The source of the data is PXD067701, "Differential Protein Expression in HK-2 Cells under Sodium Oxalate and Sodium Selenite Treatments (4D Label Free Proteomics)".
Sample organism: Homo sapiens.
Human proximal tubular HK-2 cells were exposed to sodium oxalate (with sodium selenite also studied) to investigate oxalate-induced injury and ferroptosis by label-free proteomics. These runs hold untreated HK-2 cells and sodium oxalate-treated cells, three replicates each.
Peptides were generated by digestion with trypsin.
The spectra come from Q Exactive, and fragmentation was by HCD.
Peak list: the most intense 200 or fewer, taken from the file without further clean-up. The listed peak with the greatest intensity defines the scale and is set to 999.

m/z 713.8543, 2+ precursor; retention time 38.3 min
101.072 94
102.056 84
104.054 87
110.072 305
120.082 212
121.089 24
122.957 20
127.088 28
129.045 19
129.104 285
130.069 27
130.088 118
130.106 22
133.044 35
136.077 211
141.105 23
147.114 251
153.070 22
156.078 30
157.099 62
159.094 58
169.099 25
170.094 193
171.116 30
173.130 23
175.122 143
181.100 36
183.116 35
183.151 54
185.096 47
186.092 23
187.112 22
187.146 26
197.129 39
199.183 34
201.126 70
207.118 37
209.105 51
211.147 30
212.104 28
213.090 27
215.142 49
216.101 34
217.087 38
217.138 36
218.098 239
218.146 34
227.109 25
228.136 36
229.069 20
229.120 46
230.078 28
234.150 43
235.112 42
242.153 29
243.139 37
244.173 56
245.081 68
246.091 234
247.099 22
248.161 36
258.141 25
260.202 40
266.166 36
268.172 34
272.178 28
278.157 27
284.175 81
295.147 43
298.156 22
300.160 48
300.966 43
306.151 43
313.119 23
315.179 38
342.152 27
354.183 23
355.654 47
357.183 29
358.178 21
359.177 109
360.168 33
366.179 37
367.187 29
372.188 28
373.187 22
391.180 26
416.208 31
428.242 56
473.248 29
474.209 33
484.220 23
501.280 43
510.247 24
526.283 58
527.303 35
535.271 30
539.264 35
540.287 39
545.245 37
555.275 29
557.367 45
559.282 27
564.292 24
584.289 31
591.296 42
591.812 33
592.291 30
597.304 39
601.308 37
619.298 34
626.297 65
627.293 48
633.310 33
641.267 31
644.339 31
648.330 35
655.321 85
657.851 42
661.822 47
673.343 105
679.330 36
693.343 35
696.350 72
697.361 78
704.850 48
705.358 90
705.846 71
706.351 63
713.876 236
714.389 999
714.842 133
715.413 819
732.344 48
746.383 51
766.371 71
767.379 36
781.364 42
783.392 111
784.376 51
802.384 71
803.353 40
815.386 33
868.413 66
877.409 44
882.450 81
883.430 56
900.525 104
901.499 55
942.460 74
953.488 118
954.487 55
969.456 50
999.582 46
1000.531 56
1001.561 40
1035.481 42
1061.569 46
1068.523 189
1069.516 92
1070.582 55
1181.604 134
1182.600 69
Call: NMLDAVQENQHK - confident, 99%
Modifications: none
Error: +18.9 ppm
Matched intensity: 29%
From protein: Caveolae-associated protein 2 (CAVIN2, O95810)
Protein positions: 67-78
Peptide ends: one end was not made by the enzyme
Residues whose order the peaks leave open: N1-M2, N9-Q10
Identified fragments:
- immonium Q, 101.072
- immonium E, 102.056
- immonium M, 104.054
- immonium H, 110.072
- y1-H2O, 129.104
- y1-NH3, 130.088
- y1-H2O 13C, 130.106
- y1, 147.114
- a2, 218.098
- b2-NH3, 229.069
- b2, 246.091
- y2-H2O, 266.166
- y2, 284.175
- internal LDA, 300.160
- b3-NH3, 342.152
- b3, 359.177
- b4, 474.209
- y4, 526.283
- b5, 545.245
- y10^2+, 591.296
- b6-H2O, 626.297
- b6-NH3, 627.293
- y5, 655.321
- precursor-H2O^2+, 704.850
- y6, 783.392
- y7, 882.450
- y8, 953.488
- y8 13C, 954.487
- y9, 1068.523
- y10, 1181.604
- y10 13C, 1182.600